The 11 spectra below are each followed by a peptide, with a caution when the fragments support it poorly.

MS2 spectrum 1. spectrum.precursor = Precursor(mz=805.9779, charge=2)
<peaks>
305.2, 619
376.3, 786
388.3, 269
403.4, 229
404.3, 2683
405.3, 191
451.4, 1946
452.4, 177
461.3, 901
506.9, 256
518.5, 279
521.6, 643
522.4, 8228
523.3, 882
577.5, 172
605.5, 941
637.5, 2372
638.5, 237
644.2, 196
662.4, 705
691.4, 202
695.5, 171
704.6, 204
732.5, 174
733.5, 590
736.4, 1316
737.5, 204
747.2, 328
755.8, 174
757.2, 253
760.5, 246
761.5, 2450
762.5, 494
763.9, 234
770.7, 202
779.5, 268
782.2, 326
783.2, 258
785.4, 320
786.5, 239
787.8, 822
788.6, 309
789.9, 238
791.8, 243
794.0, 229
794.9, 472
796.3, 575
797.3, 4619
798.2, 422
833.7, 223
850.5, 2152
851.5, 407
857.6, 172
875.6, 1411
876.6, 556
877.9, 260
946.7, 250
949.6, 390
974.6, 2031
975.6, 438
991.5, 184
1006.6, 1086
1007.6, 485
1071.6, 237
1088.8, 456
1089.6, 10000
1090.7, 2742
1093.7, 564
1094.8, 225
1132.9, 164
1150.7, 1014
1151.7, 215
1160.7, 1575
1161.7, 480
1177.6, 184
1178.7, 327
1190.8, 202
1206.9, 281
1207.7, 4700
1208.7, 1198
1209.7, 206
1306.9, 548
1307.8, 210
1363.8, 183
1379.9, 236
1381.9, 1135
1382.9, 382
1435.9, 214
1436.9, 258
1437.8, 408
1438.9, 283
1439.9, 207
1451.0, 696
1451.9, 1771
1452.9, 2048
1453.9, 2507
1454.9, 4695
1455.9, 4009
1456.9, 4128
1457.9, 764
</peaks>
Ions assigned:
ion	m/z
a1	376.3
b1	404.3
b1 isotope	405.3
y1	451.4
y1 isotope	452.4
b2	461.3
b3	518.5
y2	522.4
y2 isotope	523.3
a4	577.5
b4	605.5
y3	637.5
y3 isotope	638.5
b5	662.4
y4	736.4
y4 isotope	737.5
b6	761.5
b6 isotope	762.5
precursor-H2O 2+	797.3
y5	850.5
y5 isotope	851.5
b7-H2O	857.6
b7	875.6
b7 isotope	876.6
a8	946.7
y6	949.6
b8	974.6
b8 isotope	975.6
y7	1006.6
y7 isotope	1007.6
b9-H2O	1071.6
b9	1089.6
b9 isotope	1090.7
y8	1093.7
y8 isotope	1094.8
y9	1150.7
y9 isotope	1151.7
b10	1160.7
b10 isotope	1161.7
y10-NH3	1190.8
y10	1207.7
y10 isotope	1208.7
Top hit: (+304.21)-VGGSGVNVN(+0.98)AK(+304.21)
Reliability: 99%
Formula: C57[13C]14H121N15[15N]4O22; Error: +7.9 ppm

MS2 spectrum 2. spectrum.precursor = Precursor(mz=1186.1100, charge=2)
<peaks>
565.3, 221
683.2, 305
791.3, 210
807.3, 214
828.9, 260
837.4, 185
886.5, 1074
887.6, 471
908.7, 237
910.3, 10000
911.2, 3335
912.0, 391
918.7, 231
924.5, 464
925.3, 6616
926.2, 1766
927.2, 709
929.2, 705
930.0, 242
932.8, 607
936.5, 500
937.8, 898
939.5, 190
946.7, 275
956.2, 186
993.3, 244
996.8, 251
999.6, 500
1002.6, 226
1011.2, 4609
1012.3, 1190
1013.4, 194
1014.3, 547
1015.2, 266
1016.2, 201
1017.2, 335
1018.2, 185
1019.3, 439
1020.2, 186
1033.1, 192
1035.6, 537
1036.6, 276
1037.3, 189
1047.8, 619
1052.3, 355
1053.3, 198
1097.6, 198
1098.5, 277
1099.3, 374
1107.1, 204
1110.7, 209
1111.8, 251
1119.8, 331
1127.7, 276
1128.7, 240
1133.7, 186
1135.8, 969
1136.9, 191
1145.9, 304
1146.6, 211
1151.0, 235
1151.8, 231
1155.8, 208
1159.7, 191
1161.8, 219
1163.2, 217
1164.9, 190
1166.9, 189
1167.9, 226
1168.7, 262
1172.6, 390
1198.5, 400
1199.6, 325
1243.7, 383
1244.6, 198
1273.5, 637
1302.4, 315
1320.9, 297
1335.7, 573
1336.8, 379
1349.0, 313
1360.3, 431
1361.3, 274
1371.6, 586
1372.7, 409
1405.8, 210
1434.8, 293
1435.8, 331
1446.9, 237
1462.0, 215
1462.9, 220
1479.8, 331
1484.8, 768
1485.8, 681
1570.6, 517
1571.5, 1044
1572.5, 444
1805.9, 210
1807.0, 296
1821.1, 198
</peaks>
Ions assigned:
ion	m/z
b2	565.3
y8	886.5
y8 isotope	887.6
b7	936.5
y9	999.6
b8	1035.6
b8 isotope	1036.6
y10-NH3	1110.7
y10	1127.7
y10 isotope	1128.7
b9	1172.6
b10	1243.7
b10 isotope	1244.6
y12	1335.7
y12 isotope	1336.8
b11	1371.6
b11 isotope	1372.7
y13	1434.8
b12	1484.8
b12 isotope	1485.8
y18	1805.9
Top hit: (+304.21)-MEGGGAEVHAQLPSLEGDLR as its M+1 isotope
Reliability: 90%
Formula: C94[13C]7H165N27[15N]2O34S

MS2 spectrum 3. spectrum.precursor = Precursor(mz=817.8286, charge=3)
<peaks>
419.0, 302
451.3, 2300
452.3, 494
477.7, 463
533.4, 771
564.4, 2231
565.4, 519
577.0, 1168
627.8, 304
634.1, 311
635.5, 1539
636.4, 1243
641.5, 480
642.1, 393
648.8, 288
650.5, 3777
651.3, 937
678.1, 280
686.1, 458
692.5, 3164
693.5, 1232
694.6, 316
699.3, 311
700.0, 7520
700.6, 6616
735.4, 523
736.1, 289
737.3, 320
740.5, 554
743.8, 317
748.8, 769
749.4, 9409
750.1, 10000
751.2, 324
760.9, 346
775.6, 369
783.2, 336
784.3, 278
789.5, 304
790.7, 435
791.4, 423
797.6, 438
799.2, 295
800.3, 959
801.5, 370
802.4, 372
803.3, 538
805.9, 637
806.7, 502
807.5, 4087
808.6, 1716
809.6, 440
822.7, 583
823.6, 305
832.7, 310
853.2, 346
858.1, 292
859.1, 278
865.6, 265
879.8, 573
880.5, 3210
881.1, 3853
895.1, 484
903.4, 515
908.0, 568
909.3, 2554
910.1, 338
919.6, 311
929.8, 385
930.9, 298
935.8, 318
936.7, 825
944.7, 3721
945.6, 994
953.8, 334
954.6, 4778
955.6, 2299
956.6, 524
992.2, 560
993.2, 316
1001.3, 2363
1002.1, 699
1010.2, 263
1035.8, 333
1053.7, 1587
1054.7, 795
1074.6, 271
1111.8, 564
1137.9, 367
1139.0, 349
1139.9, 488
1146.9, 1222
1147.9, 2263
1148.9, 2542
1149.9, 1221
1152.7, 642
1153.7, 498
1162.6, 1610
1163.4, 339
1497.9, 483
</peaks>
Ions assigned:
ion	m/z
y1	451.3
y1 isotope	452.3
y2	564.4
y2 isotope	565.4
y8 2+ or b6 2+	577.0
y3	635.5
y9 2+ or b7 2+	650.5
y4	692.5
y4 isotope	693.5
b8 2+	700.0
b9 2+	749.4
y5-H2O	789.5
y5	807.5
y14 2+	858.1
b11 2+	880.5
b12 2+	909.3
b3-H2O	919.6
b13 2+	944.7
y6	954.6
y6 isotope	955.6
b14 2+	1001.3
y7	1053.7
y7 isotope	1054.7
Top hit: (+304.21)-K(+304.21)VTGASFVVFN(+0.98)GALK(+304.21)
Reliability: 98%
Formula: C96[13C]21H190N20[15N]6O29; Error: -3.2 ppm

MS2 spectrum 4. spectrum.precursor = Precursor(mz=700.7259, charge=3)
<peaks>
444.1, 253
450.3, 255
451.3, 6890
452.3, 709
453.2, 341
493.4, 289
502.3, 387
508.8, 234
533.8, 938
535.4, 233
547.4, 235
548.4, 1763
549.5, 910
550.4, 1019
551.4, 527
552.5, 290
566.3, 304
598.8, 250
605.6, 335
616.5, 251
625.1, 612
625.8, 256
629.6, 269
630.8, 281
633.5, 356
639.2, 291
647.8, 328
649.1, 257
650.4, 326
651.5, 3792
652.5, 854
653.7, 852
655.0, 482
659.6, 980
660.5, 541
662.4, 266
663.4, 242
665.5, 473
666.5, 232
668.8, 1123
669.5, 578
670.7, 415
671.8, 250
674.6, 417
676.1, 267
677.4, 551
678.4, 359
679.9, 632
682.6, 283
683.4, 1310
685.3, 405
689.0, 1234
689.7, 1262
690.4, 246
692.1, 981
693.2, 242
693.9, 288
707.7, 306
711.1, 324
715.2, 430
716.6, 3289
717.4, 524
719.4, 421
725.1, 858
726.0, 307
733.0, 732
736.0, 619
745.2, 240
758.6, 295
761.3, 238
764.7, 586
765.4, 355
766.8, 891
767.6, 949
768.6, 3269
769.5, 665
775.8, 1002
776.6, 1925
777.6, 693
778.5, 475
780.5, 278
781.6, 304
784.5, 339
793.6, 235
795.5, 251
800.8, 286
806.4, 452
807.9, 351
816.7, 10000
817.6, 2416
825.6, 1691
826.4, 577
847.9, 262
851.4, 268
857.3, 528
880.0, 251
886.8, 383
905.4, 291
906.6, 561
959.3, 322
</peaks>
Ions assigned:
ion	m/z
y1	451.3
y1 isotope	452.3
y2	550.4
y3	651.5
y3 isotope	652.5
b9 2+	668.8
b3	677.4
b10-H2O 2+	716.6
y11 2+	776.6
b12-H2O 2+	816.7
b12 2+	825.6
Top hit: (+304.21)-LMQDLDNN(+0.98)SITVK(+304.21)
Reliability: 45%
Other possibilities: (+304.21)-LMQDLDN(+0.98)NSITVK(+304.21) - 40%; (+304.21)-LMQ(+0.98)DLDNNSITVK(+304.21) - 10%
The peaks do not settle the modification site.

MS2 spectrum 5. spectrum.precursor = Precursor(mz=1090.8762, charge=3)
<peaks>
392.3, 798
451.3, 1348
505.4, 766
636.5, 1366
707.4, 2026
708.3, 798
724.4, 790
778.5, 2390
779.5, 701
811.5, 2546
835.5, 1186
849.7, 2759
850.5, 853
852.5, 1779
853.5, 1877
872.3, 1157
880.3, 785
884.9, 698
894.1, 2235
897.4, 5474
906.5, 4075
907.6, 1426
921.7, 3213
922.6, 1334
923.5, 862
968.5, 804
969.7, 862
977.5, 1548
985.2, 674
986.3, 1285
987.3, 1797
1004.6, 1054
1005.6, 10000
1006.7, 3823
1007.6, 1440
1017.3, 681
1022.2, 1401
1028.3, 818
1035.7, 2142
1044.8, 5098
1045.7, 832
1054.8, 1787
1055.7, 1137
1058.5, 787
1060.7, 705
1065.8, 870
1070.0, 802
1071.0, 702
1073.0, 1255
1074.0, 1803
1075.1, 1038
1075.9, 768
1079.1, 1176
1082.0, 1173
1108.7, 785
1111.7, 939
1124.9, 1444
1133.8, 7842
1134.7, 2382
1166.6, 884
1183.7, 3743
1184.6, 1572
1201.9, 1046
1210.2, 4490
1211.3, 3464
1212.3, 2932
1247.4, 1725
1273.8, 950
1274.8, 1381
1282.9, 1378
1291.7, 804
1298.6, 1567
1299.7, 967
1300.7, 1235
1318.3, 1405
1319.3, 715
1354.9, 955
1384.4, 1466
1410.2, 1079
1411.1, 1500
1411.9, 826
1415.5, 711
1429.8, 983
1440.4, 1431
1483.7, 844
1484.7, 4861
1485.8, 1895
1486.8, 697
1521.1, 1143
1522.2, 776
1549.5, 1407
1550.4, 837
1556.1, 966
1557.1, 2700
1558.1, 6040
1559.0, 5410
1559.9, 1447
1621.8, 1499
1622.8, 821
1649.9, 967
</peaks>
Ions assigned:
ion	m/z
b1	392.3
y1	451.3
b2	505.4
b3	636.5
b4	707.4
b4 isotope	708.3
y3	724.4
b5	778.5
b5 isotope	779.5
y11 2+	811.5
y4-H2O	835.5
y4	853.5
b15 2+	894.1
b7	906.5
b7 isotope	907.6
y13 2+	921.7
y5	968.5
y14 2+	986.3
b17 2+	987.3
b8	1005.6
b8 isotope	1006.7
y15 2+ or b18-H2O 2+	1035.7
b18 2+	1044.8
b19 2+	1108.7
y17 2+	1133.8
y7-NH3	1166.6
b10	1201.9
y20 2+	1247.4
y21 2+	1282.9
y8	1298.6
y8 isotope	1299.7
b11	1300.7
y22 2+	1318.3
b12	1429.8
y24 2+	1440.4
y10	1484.7
y10 isotope	1485.8
y11	1621.8
y11 isotope	1622.8
b14	1649.9
Top hit: (+304.21)-SIMAAAGVPVVEGYHGEDQSDQ(+0.98)C(+57.02)LK(+304.21)
Reliability: 65%
Other possibilities: (+304.21)-SIMAAAGVPVVEGYHGEDQ(+0.98)SDQC(+57.02)LK(+304.21) - 25%
The peaks do not settle the modification site.

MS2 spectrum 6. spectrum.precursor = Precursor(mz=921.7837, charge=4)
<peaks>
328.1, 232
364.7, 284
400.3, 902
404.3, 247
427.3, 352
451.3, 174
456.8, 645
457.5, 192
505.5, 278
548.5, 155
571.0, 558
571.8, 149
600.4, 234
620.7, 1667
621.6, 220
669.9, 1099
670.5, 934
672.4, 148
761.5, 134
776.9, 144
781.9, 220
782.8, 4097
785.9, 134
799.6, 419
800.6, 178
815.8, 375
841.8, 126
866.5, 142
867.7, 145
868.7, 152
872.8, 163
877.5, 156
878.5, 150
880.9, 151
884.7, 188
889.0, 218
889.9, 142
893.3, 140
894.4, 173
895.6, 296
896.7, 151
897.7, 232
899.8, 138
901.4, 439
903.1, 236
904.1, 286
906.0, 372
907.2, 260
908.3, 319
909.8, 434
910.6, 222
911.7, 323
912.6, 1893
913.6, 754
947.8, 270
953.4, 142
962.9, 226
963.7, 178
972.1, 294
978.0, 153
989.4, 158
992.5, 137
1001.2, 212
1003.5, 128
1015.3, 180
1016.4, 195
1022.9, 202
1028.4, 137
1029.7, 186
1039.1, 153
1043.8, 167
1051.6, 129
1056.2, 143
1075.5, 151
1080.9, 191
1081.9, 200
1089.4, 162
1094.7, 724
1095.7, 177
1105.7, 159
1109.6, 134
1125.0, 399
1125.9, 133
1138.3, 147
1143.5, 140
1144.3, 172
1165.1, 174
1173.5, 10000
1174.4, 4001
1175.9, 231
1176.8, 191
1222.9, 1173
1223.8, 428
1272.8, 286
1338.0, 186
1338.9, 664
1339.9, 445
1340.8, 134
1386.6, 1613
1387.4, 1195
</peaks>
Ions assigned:
ion	m/z
b5 2+	400.3
b1	404.3
b3	600.4
b9 2+	620.7
y19 3+	782.8
b5	799.6
b5 isotope	800.6
b6	912.6
b6 isotope	913.6
y19 2+	1173.5
b9-NH3 or y20 2+	1222.9
y21 2+	1272.8
b10	1338.9
b10 isotope	1339.9
y23 2+	1386.6
Top hit: (+304.21)-VPVQALPMVVPPQEPDK(+304.21)PPAN(+0.98)VATTLPIR
Reliability: 35%

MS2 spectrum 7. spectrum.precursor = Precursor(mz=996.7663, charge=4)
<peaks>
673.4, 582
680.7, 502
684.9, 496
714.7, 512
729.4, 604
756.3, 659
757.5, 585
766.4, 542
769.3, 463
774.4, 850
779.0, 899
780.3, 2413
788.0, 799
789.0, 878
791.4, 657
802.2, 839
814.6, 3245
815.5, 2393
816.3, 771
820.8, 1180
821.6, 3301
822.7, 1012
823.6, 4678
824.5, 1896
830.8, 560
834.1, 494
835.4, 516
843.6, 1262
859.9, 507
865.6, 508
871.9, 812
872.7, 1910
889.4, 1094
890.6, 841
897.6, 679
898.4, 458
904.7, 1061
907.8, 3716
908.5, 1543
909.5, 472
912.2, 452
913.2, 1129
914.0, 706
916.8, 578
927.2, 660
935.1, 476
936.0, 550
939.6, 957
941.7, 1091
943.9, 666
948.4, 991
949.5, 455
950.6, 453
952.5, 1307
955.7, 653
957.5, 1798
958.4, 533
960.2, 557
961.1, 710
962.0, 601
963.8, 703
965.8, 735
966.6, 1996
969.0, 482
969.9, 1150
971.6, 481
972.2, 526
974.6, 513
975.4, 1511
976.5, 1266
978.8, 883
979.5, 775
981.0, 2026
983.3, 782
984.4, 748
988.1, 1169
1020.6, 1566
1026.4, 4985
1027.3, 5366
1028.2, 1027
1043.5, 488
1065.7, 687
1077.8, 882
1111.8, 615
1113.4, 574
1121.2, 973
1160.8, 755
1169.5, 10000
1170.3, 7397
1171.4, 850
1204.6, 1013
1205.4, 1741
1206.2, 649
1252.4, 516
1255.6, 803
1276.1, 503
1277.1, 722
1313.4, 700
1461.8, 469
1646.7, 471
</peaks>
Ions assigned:
ion	m/z
y10 2+	843.6
b16 2+	872.7
b6-H2O	889.4
y5	897.6
y21 3+	904.7
b18-H2O 2+	957.5
b18 2+	966.6
y26 3+	1026.4
b8-H2O	1043.5
y17 2+	1169.5
y18 2+	1204.6
y24 2+	1461.8
b15	1646.7
Top hit: (+304.21)-SHM(+15.99)SGSPGPGGSN(+0.98)TAPSTPVIGGSDK(+304.21)PGMEEK(+304.21) as its M+1 isotope
Reliability: 35%
Other possibilities: (+304.21)-SHM(+15.99)SGSPGPGGSNTAPSTPVIGGSDK(+304.21)PGMEEK(+304.21) as its M+2 isotope - 15%; (+304.21)-SHMSGSP(+15.99)GPGGSNTAPSTPVIGGSDK(+304.21)PGMEEK(+304.21) as its M+2 isotope - 5%; (+304.21)-SHMSGSPGP(+15.99)GGSNTAPSTPVIGGSDK(+304.21)PGMEEK(+304.21) as its M+2 isotope - 5%

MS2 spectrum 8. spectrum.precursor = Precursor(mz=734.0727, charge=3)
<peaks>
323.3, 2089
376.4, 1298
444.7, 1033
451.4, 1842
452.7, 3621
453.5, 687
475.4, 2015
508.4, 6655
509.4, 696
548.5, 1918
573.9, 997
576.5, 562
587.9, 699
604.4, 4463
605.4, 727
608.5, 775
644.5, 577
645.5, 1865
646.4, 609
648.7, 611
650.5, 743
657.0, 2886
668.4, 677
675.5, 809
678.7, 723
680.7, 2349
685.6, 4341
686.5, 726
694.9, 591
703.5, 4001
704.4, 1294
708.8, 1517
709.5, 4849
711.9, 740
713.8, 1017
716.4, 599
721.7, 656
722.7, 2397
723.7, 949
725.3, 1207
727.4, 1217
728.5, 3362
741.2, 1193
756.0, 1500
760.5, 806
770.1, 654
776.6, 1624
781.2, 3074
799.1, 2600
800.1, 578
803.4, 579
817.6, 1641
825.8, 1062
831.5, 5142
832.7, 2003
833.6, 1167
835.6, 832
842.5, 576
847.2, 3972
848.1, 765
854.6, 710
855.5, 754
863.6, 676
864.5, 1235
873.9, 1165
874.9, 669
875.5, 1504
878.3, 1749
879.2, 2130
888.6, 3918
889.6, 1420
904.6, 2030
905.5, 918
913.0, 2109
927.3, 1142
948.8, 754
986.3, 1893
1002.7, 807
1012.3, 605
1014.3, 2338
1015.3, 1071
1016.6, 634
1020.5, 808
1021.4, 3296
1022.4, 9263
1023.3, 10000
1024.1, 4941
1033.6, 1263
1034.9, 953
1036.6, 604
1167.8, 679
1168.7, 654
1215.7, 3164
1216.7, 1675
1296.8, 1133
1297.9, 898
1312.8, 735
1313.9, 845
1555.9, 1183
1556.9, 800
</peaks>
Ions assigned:
ion	m/z
y3 2+	323.3
b1	376.4
y1	451.4
y6 2+	452.7
b2	475.4
y2	508.4
y2 isotope	509.4
y8 2+	573.9
a3	576.5
b3	604.4
b3 isotope	605.4
y9 2+	608.5
y3	645.5
y3 isotope	646.4
y10 2+	657.0
a4	675.5
y11 2+	685.6
b4	703.5
b4 isotope	704.4
precursor-H2O 3+	728.5
y4	760.5
y13 2+	799.1
y5	817.6
b5	831.5
b5 isotope	832.7
b14 2+	847.2
y14-H2O 2+	854.6
y14 2+	863.6
b15 2+	875.5
b6	888.6
b6 isotope	889.6
y6	904.6
y6 isotope	905.5
y15 2+	913.0
y7-NH3	1016.6
y7	1033.6
b8-H2O	1036.6
b9	1167.8
y9	1215.7
y9 isotope	1216.7
b10	1296.8
b10 isotope	1297.9
y10	1312.8
b13	1555.9
b13 isotope	1556.9
Top hit: (+304.21)-AVEVQGPS(-18.01)LESGDHGK(+304.21)
Reliability: 90%
Formula: C83[13C]14H156N22[15N]4O31; Error: +8.3 ppm

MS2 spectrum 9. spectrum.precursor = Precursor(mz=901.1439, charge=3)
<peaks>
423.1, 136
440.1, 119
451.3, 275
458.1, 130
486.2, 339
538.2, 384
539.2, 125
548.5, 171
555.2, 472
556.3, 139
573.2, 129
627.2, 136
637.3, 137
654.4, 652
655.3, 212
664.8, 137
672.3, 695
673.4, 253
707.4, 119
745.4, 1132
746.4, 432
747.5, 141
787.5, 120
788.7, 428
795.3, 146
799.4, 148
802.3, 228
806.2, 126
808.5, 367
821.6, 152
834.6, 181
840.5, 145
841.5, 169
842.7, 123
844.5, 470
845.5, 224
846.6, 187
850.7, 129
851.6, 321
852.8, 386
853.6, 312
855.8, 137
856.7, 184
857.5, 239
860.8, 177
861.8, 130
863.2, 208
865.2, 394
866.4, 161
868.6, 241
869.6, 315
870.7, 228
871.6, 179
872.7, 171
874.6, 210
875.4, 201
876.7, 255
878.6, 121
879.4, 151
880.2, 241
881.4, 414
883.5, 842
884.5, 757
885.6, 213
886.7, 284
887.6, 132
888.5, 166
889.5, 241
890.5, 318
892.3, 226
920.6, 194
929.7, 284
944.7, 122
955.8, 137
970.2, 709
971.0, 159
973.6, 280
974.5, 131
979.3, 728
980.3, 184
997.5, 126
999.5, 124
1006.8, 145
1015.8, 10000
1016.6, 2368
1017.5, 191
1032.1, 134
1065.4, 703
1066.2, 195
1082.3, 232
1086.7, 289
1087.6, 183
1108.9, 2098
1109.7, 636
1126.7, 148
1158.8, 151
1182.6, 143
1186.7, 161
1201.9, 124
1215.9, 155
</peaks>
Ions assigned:
ion	m/z
b5	486.2
b7-H2O	654.4
b7-H2O isotope	655.3
b7	672.3
b7 isotope	673.4
y6	745.4
y6 isotope	746.4
y11 2+	788.7
b13 2+	808.5
y7	844.5
y7 isotope	845.5
b14 2+	865.2
b15 2+	929.7
y8	973.6
y8 isotope	974.5
y15 2+	1015.8
y9	1086.7
y9 isotope	1087.6
y17 2+	1108.9
Top hit: GDVDVSVPEVEGK(+304.21)LEVPDMNIR
Reliability: 90%
Formula: C110[13C]7H194N28[15N]2O40S; Error: +5.0 ppm

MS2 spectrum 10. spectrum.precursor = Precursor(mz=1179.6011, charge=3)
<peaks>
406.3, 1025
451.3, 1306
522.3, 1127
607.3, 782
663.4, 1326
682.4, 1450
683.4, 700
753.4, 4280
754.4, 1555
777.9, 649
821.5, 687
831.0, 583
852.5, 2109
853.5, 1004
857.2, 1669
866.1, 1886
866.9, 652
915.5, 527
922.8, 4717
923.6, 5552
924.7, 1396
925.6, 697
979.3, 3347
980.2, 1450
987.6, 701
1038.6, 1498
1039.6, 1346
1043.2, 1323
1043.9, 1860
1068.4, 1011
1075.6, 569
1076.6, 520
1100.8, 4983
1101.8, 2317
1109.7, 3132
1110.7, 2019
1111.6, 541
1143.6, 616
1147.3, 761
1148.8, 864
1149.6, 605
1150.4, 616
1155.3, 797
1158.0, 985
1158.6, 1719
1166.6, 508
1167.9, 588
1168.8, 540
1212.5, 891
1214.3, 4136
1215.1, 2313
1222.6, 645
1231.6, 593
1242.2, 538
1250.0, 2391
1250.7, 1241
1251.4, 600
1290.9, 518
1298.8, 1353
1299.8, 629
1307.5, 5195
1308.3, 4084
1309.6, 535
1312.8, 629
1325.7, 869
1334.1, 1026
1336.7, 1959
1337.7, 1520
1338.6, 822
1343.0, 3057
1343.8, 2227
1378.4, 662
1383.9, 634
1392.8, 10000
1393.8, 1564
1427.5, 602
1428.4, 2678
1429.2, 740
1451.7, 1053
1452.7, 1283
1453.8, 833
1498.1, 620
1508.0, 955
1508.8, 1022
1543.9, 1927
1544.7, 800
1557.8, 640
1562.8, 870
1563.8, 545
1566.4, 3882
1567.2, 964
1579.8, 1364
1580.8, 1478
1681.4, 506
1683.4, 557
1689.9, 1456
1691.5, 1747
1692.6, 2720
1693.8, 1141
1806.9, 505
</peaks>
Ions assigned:
ion	m/z
b1	406.3
y1	451.3
y2	522.3
b10 2+	663.4
y3	682.4
y3 isotope	683.4
y4	753.4
y4 isotope	754.4
y5	852.5
y5 isotope	853.5
b14-H2O 2+	857.2
b14 2+	866.1
b7	915.5
b15 2+	922.8
y6	923.6
y6 isotope	924.7
b16 2+	979.3
y7	1038.6
b17 2+	1043.2
b8	1075.6
b18 2+	1100.8
y8	1109.7
y8 isotope	1110.7
b19 2+	1158.0
b9	1212.5
b20 2+	1214.3
y20 2+	1231.6
b21 2+	1250.0
b22-H2O 2+	1298.8
b22 2+	1307.5
b10	1325.7
b23-H2O 2+	1334.1
b23 2+	1343.0
b24 2+	1392.8
b25 2+	1428.4
y11	1452.7
b27 2+	1543.9
y12-H2O	1562.8
y27 2+	1566.4
y12	1580.8
y13	1693.8
y14	1806.9
Top hit: (+304.21)-TPGAVNAC(+57.02)HLSC(+57.02)SALLQDN(+0.98)IADAVAC(+57.02)AK(+304.21)
Reliability: 80%
Other possibilities: (+304.21)-TPGAVNAC(+57.02)HLSC(+57.02)SALLQ(+0.98)DNIADAVAC(+57.02)AK(+304.21) - 15%
The peaks do not settle the modification site.

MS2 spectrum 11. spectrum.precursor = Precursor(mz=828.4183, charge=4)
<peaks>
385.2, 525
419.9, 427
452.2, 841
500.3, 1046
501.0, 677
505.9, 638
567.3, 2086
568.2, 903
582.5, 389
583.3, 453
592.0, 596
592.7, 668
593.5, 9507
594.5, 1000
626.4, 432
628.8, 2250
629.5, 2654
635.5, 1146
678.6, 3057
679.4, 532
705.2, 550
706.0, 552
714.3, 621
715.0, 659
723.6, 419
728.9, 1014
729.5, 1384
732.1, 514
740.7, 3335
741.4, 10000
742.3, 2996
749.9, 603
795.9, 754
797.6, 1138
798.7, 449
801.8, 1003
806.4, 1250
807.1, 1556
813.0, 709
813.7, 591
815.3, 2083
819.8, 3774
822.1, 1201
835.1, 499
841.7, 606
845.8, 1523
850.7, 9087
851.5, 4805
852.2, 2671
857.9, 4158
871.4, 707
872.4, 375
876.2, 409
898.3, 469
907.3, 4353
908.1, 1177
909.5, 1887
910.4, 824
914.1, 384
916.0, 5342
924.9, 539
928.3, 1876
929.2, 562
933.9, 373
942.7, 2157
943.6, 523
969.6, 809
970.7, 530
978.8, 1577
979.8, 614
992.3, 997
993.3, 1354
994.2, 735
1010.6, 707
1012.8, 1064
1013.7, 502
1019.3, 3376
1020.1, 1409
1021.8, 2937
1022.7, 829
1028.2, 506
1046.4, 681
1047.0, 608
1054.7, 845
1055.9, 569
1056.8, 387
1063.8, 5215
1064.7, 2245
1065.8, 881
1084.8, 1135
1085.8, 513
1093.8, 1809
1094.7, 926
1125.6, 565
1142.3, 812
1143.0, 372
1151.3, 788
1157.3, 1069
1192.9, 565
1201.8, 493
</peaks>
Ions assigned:
ion	m/z
y3	452.2
y5 2+	500.3
y4	567.3
y4 isotope	568.2
b2	583.3
y6 2+	593.5
y13 3+ or y7 2+	628.8
y8 2+	678.6
y9 2+	728.9
b4	741.4
b4 isotope	742.3
b14-H2O 2+	797.6
y19 3+	801.8
b14 2+	806.4
y10 2+	822.1
y11 2+	850.7
y12 2+	907.3
b6	909.5
b6 isotope	910.4
b16 2+	928.3
y13 2+	942.7
b17-H2O 2+	969.6
b17 2+	978.8
y14 2+	993.3
b7	1010.6
b18-H2O 2+	1019.3
y15 2+	1021.8
b19-H2O 2+	1054.7
b19 2+	1063.8
y17 2+	1093.8
b8	1125.6
y18 2+	1151.3
y19 2+	1201.8
Top hit: (+304.21)-YDSAPATDGSGTALGWTVAWK(+304.21)N(+0.98)NYR
Reliability: 90%
Other possibilities: (+304.21)-YDSAPATDGSGTALGWTVAWK(+304.21)NN(+0.98)YR - 5%
The peaks do not settle the modification site.
Formula: C136[13C]14H222N34[15N]4O46; Error: -3.3 ppm

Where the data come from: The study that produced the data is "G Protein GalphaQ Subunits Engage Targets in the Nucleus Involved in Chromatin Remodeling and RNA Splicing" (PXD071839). Material from Homo sapiens was analysed. Biotin labeling (500 µM, 1 h), streptavidin pulldown, on-bead trypsin digestion, TMT10plex labeling, high-pH reversed-phase fractionation into 8 fractions; nano-LC C18 on Orbitrap Fusion with multinotch SPS-MS3; Proteome Discoverer 2.4. Enzymatic digestion was performed using trypsin. The measurements used Orbitrap Fusion as the mass spectrometer and CID for fragmentation. The fragment scans are low resolution (about ±0.5 m/z).